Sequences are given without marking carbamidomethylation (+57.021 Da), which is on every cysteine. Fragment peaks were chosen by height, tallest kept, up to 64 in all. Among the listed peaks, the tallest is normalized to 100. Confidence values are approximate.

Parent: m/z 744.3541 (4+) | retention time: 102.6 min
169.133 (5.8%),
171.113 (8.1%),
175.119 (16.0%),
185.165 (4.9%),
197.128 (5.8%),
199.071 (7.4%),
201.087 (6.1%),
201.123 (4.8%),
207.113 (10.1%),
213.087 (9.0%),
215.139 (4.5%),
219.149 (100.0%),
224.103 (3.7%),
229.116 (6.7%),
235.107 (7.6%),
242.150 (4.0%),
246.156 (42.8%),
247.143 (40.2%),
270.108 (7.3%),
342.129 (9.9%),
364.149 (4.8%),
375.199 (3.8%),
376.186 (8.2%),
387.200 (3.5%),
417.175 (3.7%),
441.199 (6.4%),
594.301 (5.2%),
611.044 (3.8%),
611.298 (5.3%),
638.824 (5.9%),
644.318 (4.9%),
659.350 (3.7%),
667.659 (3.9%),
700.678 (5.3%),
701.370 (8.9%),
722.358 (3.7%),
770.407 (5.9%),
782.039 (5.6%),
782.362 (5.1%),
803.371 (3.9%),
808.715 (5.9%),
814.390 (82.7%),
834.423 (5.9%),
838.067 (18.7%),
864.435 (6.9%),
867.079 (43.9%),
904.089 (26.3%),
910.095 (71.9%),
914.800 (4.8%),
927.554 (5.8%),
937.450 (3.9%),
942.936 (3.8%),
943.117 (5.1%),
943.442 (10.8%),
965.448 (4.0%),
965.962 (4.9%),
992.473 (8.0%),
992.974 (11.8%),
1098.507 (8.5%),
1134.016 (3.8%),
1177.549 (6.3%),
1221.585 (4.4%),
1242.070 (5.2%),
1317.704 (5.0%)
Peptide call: FVESAPDEVVEEARENLAAREEEEAR [highly likely]
Mods: none
Chemical formula: C124H196N36O49
Error: -2.7 ppm
Bonds covered: 12 of 25
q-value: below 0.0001
Neutral mass: 2973.387 Da
Peak annotations:
175.12  y1
201.09  internal EA
201.12  internal VE-CO
213.09  internal PD
219.15  a2
229.12  internal VE
246.16  y2
247.14  b2
342.13  internal PDE
375.20  y3
376.19  b3
441.20  internal PDEV
644.32  y11(2+)
667.66  y17(3+)
700.68  y18(3+)
782.04  y20(3+)
814.39  y21(3+)
838.07  y22(3+)
867.08  y23(3+)
910.10  y24(3+)
942.94  y16-NH3(2+)
943.12  y25(3+)
992.47  y17-NH3(2+)
992.97  y17-NH3(2+) iso1

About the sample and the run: Species listed for the study: Alteromonas macleodii and Ruegeria pomeroyi DSS-3. Conditions of this sample: strain: DSS-3; material: cells; medium: glucose + acetate. Protein digestion was performed with trypsin. Mass spectrometer used: Orbitrap Fusion.